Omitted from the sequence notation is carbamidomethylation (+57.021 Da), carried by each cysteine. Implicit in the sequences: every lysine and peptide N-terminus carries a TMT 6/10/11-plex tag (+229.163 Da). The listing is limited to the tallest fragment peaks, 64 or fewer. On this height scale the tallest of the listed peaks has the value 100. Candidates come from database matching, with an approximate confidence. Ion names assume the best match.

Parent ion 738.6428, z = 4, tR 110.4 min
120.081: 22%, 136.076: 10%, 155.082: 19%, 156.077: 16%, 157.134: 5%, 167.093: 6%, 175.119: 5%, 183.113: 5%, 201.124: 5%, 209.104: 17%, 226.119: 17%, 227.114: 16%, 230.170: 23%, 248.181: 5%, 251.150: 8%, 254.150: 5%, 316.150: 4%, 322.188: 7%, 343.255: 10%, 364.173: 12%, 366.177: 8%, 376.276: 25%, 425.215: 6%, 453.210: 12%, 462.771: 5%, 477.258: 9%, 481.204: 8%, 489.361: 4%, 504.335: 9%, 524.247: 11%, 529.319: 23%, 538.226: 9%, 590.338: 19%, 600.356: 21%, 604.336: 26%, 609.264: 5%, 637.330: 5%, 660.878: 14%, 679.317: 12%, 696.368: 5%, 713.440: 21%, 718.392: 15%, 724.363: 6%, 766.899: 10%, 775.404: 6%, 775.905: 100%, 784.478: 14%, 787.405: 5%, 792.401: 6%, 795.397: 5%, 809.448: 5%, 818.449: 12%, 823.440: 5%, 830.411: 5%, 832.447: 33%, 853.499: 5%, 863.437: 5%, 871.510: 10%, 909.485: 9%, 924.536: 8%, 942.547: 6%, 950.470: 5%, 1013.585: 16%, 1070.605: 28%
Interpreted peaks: 156.077 = y(1) | 227.114 = y(2) | 364.173 = y(3) | 477.258 = y(4) | 679.317 = y(6) | 792.401 = y(7) | 863.437 = y(8) | 950.470 = y(9) | 343.255 = b(1) | 529.319 = b(3) | 600.356 = b(4) | 713.440 = b(5) | 784.478 = b(6) | 871.510 = b(7) | 942.547 = b(8) | 1013.585 = b(9) | 1070.605 = b(10) | 604.336 = b(11)++ | 660.878 = b(12)++ | 718.392 = b(13)++ | 775.905 = b(14)++ | 832.447 = b(15)++ | 909.485 = b(17)++ | 209.104 = y(2)-H2O | 853.499 = b(7)-H2O | 924.536 = b(8)-H2O | 766.899 = b(14)-H2O++ | 823.440 = b(15)-H2O++ | 155.082 = int PG | 183.113 = int LS-H2O | 201.124 = int LS | 226.119 = int PGA | 251.150 = int HL | 316.150 = int LSD | 322.188 = int LHA | 366.177 = int HLD | 453.210 = int SDLH | 481.204 = int HLDD | 230.170 = cleaved tag
Match: IADALASAAGHLDDLPGALSALSDLHAH - 99%
Mods: only the fixed ones | Elemental formula: C126[13C]4H208N35[15N]O42 | Theoretical neutral mass: 2950.5351 Da | Error: +2.4 ppm | Intensity explained: 74% | Bonds covered: 23 of 27 | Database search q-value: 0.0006 | From protein: Alpha-globin (Hbat1, A8DUV1) | Species: Mus musculus | Measured neutral mass: 2950.542 Da | Stretches of unproven order: A2-D3, P16-G17, A18-L19, S23-D24

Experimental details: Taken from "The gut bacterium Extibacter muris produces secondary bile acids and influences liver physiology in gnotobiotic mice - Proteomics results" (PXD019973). The material is from Mus musculus. Sample details: material: liver. Digested with trypsin. The experiment used Q Exactive HF as its mass spectrometer.